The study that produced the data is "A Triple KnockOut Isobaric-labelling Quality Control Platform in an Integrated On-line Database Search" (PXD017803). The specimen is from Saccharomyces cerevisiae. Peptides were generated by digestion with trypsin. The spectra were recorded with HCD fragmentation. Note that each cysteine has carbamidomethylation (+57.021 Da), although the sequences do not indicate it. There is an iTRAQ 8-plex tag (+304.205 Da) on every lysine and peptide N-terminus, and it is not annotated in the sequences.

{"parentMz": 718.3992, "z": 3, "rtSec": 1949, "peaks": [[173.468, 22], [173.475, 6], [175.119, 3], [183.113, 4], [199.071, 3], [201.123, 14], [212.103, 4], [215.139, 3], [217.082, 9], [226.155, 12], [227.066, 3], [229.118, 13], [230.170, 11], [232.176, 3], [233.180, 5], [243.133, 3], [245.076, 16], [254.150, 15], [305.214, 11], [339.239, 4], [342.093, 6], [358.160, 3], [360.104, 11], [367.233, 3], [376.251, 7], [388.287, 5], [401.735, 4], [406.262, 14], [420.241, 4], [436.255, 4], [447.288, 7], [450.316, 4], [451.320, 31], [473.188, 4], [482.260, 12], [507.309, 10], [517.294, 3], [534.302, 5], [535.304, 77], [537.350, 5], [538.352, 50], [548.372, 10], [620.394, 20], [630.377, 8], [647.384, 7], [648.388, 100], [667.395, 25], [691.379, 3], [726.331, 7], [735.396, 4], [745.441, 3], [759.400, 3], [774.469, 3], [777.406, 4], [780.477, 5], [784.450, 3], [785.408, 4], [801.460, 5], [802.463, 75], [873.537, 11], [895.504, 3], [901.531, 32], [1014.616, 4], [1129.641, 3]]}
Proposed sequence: TELPGVLDEDLESK (prob. 0.99)
Modifications: only the fixed ones
Elemental formula: C80[13C]14H157N21[15N]2O33
Theoretical neutral mass: 2152.1725 Da
Precursor mass error: +1.5 ppm
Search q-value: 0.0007
Source protein: tRNA pseudouridine synthase 1 (PUS1, Q12211)
Location: 217-230
Organism: Saccharomyces cerevisiae
Observed mass: 2152.176 Da
Residues the ladder does not order: none
Fragment ions: 451.32 = y1 +K | 538.35 = y2 +S | 667.40 = y3 +E | 780.48 = y4 +L | 895.50 = y5 +D | 406.26 = b1 +T | 535.30 = b2 +E | 648.39 = b3 +L | 745.44 = b4 +P | 802.46 = b5 +G | 901.53 = b6 +V | 1014.62 = b7 +L | 1129.64 = b8 +D | 517.29 = b2-H2O | 630.38 = b3-H2O | 784.45 = b5-H2O | 507.31 = a2 | 620.39 = a3 | 774.47 = a5 | 873.54 = a6 | 199.07 = int ES-H2O | 201.12 = int LD-CO | 215.14 = int EL-CO | 217.08 = int ES | 227.07 = int DE-H2O | 229.12 = int LD | 243.13 = int EL | 245.08 = int DE | 254.15 = int PGV | 342.09 = int DED-H2O | 358.16 = int LDE | 360.10 = int DED | 367.23 = int LPGV | 473.19 = int LDED | 482.26 = int PGVLD | 305.21 = intact tag